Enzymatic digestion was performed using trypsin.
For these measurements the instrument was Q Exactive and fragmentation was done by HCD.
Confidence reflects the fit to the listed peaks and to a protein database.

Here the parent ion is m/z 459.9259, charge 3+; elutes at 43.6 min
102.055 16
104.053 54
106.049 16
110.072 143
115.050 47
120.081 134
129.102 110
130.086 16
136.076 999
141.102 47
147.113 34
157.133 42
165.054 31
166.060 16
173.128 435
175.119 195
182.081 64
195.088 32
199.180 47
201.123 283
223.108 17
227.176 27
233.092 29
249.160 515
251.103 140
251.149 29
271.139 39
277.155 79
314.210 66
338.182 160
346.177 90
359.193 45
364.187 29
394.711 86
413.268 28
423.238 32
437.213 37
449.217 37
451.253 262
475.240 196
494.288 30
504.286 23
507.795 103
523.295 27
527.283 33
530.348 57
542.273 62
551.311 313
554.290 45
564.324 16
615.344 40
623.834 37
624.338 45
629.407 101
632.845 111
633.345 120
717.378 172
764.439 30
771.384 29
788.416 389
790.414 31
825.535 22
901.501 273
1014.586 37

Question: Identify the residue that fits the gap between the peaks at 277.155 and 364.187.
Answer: A residue mass of 87.032, that of serine (S), matches the observed gap of 87.032.

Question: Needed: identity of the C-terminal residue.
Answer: Arginine (R).

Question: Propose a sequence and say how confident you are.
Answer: LYSLLAK[GG]HYR
Posterior probability: 99%
Close rivals: none

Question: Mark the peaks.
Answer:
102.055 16 unknown
104.053 54 unknown
106.049 16 unknown
110.072 143 Imm-H
115.050 47 unknown
120.081 134 unknown
129.102 110 unknown
130.086 16 unknown
136.076 999 Imm-Y
141.102 47 unknown
147.113 34 unknown
157.133 42 unknown
165.054 31 unknown
166.060 16 unknown
173.128 435 SL-CO internal
175.119 195 y1
182.081 64 unknown
195.088 32 unknown
199.180 47 LL-CO internal
201.123 283 SL internal
223.108 17 YS-CO internal
227.176 27 LL internal
233.092 29 YS-H2O internal
249.160 515 a2
251.103 140 YS internal
251.149 29 unknown
271.139 39 unknown
277.155 79 b2
314.210 66 SLL internal
338.182 160 y2
346.177 90 b3-H2O
359.193 45 y4 2+
364.187 29 b3
394.711 86 y5 2+
413.268 28 unknown
423.238 32 unknown
437.213 37 unknown
449.217 37 unknown
451.253 262 y6 2+
475.240 196 y3
494.288 30 unknown
504.286 23 unknown
507.795 103 y7 2+
523.295 27 unknown
527.283 33 unknown
530.348 57 unknown
542.273 62 unknown
551.311 313 y8 2+
554.290 45 unknown
564.324 16 LAK[GG]H internal
615.344 40 unknown
623.834 37 y9-H2O 2+
624.338 45 y9-H2O 2+ isotope
629.407 101 unknown
632.845 111 y9 2+
633.345 120 y9 2+ isotope
717.378 172 y4
764.439 30 unknown
771.384 29 y5-NH3
788.416 389 y5
790.414 31 unknown
825.535 22 unknown
901.501 273 y6
1014.586 37 y7

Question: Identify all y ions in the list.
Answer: y1, y2, y3, y4, y5, y6, y7, y8 and y9.

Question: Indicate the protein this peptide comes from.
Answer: ADP-ribosylhydrolase ARH1 (Adprh, P54923), residues 84 to 93.

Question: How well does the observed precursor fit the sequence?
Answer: The calculated m/z equals 459.9261; accordingly, the error equals -0.4 ppm.